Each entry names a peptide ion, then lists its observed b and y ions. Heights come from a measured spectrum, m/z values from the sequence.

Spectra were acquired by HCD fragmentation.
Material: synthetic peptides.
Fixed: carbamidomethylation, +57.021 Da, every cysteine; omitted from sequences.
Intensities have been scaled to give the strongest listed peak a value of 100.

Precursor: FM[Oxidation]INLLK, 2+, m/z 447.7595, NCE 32
147.113 56 y1
260.197 33 y2
295.111 45 b2
373.281 18 y3
374.225 3 y6++
408.195 8 b3
487.324 34 y4
522.238 27 b4
600.408 100 y5
635.322 14 b5
747.443 43 y6

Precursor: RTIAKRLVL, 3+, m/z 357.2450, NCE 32
132.102 29 y1
231.170 3 y2
258.156 31 b2
314.729 1 y5++
350.247 3 y6++
363.740 100 b6++
371.240 42 b3
406.789 18 y7++
420.282 30 b7++
442.277 11 b4
457.313 1 y8++
469.817 18 b8++
500.355 18 y4
570.372 10 b5
628.450 26 y5
699.488 22 y6
812.572 1 y7
839.557 1 b7

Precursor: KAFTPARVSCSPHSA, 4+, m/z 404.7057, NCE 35
177.087 29 y2
200.139 51 b2
206.103 10 y4++
249.619 6 y5++
314.146 82 y3
347.208 89 b3
386.727 13 b7++
390.189 25 y11+++
411.199 100 y4
436.261 9 b8++
479.777 36 b9++
498.231 21 y5
500.735 14 y9++
536.254 57 y10++
559.792 11 b10++
584.780 100 y11++
635.304 2 y12++
658.261 5 y6
745.293 3 y7
844.362 2 y8

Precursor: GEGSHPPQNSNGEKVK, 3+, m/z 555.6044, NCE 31
147.113 24 y1
187.071 64 b2
374.276 14 y3
468.184 25 b5
560.340 36 y5
599.315 94 y11++
667.844 17 y12++
674.383 21 y6
739.871 100 y14++
790.348 30 b8
875.458 27 y8
1197.622 29 y11

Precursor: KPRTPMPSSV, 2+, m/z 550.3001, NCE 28
118.086 6 y1
205.118 30 y2
226.155 2 b2
292.150 3 y3
356.202 10 b6++
382.256 2 b3
389.203 66 y4
404.729 28 b7++
448.245 39 b8++
486.253 7 y9++
491.761 55 b9++
520.244 2 y5
580.357 2 b5
617.296 3 y6
711.397 100 b6
718.344 3 y7
874.445 6 y8
895.482 17 b8
971.498 51 y9
982.514 4 b9

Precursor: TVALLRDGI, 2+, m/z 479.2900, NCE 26
132.102 1 y1
189.123 1 y2
201.123 30 b2
272.160 10 b3
304.150 1 y3
343.713 1 y6++
379.232 2 y7++
385.245 2 b4
428.766 1 y8++
460.251 4 y4
498.329 1 b5
573.336 16 y5
654.430 1 b6
686.420 16 y6
757.457 100 y7
769.457 1 b7
826.478 1 b8
856.525 1 y8

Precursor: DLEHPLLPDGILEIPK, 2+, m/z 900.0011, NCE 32
147.113 10 y1
229.118 4 b2
244.166 100 y2
357.250 9 y3
358.161 2 b3
486.292 4 y4
495.220 51 b4
544.275 4 b10++
592.273 6 b5
599.376 5 y5
600.817 6 b11++
652.895 2 y12++
657.359 5 b12++
705.357 20 b6
721.424 6 y13++
769.482 7 y7
785.946 1 y14++
818.441 46 b7
842.488 1 y15++
884.509 1 y8
915.493 1 b8
981.562 21 y9
1030.520 7 b9
1087.542 20 b10
1094.646 5 y10
1200.626 25 b11
1207.730 3 y11
1304.782 34 y12
1313.710 5 b12
1441.841 1 y13
1442.753 25 b13
1555.837 14 b14

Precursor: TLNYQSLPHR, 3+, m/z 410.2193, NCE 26
175.119 17 y1
205.119 11 y3++
215.139 17 b2
261.661 1 y4++
312.178 7 y2
329.182 6 b3
369.206 4 y6++
409.231 100 y3
450.738 8 y7++
492.245 4 b4
507.759 10 y8++
522.315 11 y4
564.301 1 y9++
609.347 53 y5
620.304 1 b5
707.336 3 b6
737.405 34 y6
900.469 4 y7

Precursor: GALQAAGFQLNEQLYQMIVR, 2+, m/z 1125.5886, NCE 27
175.119 38 y1
242.150 49 b3
274.187 39 y2
370.208 23 b4
387.271 40 y3
441.246 44 b5
512.283 39 b6
518.312 42 y4
569.304 24 b7
646.370 56 y5
716.373 46 b8
809.434 69 y6
844.431 24 b9
905.469 9 y15++
922.518 39 y7
940.988 12 y16++
957.515 29 b10
1005.017 19 y17++
1050.576 39 y8
1061.559 14 y18++
1071.558 5 b11
1179.619 35 y9
1200.601 10 b12
1293.662 83 y10
1328.659 5 b13
1406.746 70 y11
1441.743 11 b14
1534.805 75 y12
1604.807 5 b15
1681.873 34 y13
1738.895 100 y14
1809.932 46 y15
1863.906 4 b17
1880.969 28 y16

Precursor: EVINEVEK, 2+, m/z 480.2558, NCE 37
147.113 32 y1
229.118 24 b2
276.155 52 y2
366.200 1 y6++
375.224 45 y3
456.245 8 b4
504.266 27 y4
585.288 4 b5
618.309 100 y5
731.393 52 y6
830.462 2 y7

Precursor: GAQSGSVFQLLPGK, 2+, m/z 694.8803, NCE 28
129.066 9 b2
147.113 7 y1
204.134 8 y2
257.124 10 b3
301.187 100 y3
344.156 7 b4
401.178 2 b5
414.271 19 y4
488.210 3 b6
527.355 4 y5
630.851 3 y12++
655.414 3 y6
802.482 14 y7
901.551 6 y8
975.489 6 b10
988.583 6 y9
1045.604 12 y10
1088.573 6 b11
1132.636 19 y11

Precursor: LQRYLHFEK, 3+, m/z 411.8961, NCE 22
147.113 29 y1
242.150 5 b2
280.645 22 y4++
337.187 5 y5++
406.232 99 b6++
423.224 94 y3
479.767 23 b7++
496.769 41 y7++
544.288 89 b8++
560.283 40 y4
560.799 100 y8++
674.398 22 b5

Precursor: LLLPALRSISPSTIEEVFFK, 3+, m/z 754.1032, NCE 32
147.113 11 y1
227.175 100 b2
294.181 19 y2
340.259 58 b3
441.250 12 y3
540.318 10 y4
669.361 5 y5
798.403 7 y6
961.025 24 y17++
1017.567 50 y18++
1074.109 7 y19++

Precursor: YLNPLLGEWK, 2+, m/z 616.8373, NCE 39
147.113 29 y1
277.155 62 b2
333.192 80 y2
391.198 12 b3
421.742 14 y7++
462.235 14 y3
519.256 78 y4
632.340 72 y5
745.424 28 y6
771.440 3 b7
842.477 100 y7
956.520 28 y8